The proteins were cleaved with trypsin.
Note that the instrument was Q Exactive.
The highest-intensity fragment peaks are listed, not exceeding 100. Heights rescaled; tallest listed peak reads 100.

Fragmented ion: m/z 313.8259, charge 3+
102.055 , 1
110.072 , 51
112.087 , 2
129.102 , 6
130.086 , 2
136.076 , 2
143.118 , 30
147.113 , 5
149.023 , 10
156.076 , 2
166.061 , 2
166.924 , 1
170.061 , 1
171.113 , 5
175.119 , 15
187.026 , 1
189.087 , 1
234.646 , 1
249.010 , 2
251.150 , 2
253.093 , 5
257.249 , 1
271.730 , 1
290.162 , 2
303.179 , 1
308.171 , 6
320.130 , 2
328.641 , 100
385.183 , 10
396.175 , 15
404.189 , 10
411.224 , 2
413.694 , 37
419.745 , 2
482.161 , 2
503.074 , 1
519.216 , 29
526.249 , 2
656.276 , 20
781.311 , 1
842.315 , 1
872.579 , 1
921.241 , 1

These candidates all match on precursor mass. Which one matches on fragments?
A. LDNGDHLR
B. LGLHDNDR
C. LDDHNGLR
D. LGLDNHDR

B, LGLHDNDR. The counts of b and y ions that match are 2 for A, 8 for B, 2 for C and 6 for D.

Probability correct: 0.99
Peak identities: 328.64 -> y5^2 | 110.07 -> immonium H | 413.69 -> y7^2 | 143.12 -> a2 | 519.22 -> y4 | 656.28 -> y5 | 175.12 -> y1 | 385.18 -> y6^2 | 404.19 -> y3 | 308.17 -> internal GLH | 171.11 -> b2 | 253.09 -> internal HD | 112.09 -> immonium R-17 | 251.15 -> internal LH | 320.13 -> y5-17^2 | 482.16 -> internal HDND